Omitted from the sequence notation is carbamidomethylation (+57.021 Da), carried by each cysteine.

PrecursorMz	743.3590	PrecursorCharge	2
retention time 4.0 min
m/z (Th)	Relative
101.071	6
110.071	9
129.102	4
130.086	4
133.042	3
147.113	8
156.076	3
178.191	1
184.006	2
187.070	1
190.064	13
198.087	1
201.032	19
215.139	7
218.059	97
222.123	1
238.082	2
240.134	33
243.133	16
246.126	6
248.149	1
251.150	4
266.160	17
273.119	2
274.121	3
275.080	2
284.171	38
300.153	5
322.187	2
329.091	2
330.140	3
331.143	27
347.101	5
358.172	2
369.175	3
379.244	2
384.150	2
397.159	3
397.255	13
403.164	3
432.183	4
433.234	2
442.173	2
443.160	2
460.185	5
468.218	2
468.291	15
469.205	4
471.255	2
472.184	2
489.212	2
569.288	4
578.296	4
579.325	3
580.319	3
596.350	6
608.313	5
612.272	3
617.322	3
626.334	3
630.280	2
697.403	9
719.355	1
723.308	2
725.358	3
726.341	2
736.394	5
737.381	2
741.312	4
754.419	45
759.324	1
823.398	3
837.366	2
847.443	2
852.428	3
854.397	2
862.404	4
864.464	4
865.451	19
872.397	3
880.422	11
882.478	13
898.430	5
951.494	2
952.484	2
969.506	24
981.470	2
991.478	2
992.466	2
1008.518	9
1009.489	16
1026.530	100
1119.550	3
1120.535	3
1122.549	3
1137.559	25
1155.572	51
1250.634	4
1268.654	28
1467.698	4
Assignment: GCLEGSQGTQALHK
Probability correct: 0.99
PTMs: only the fixed ones
Chemical formula: C60H100N20O22S
Calculated mass: 1484.7042 Da
Mass error: -0.5 ppm
Intensity explained: 76%
Bonds covered: 12 of 13
Measured neutral mass: 1484.703 Da
Residues whose order the peaks leave open: G1-C2
Peak assignments: 101.071 is imm(Q); 110.071 is imm(H); 129.102 is y1-H2O+; 130.086 is y1-NH3+; 133.042 is imm(C(cam)); 147.113 is y1+; 187.070 is EG internal; 190.064 is a2+; 215.139 is LE-CO internal; 218.059 is b2+; 243.133 is LE internal; 246.126 is CL-CO internal; 251.150 is LH internal; 266.160 is y2-H2O+; 273.119 is GSQ internal; 274.121 is CL internal; 284.171 is y2+; 300.153 is LEG internal; 322.187 is ALH internal; 330.140 is GSQG internal; 331.143 is b3+; 358.172 is GTQA internal; 379.244 is y3-H2O+; 397.255 is y3+; 403.164 is CLE internal; 433.234 is y8-NH3++; 442.173 is b4-H2O+; 460.185 is b4+; 468.291 is y4+; 569.288 is y11-H2O++; 578.296 is y11++; 579.325 is y5-NH3+; 596.350 is y5+; 697.403 is y6+; 754.419 is y7+; 864.464 is y8-H2O+; 865.451 is y8-NH3+; 882.478 is y8+; 951.494 is y9-H2O+; 952.484 is y9-NH3+; 969.506 is y9+; 1008.518 is y10-H2O+; 1026.530 is y10+; 1137.559 is y11-H2O+; 1155.572 is y11+; 1268.654 is y12+

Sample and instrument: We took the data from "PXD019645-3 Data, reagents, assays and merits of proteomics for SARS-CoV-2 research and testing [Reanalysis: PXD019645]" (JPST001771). Experimental condition: material: cells. For digestion, trypsin was used. These spectra were measured on Orbitrap Fusion Lumos.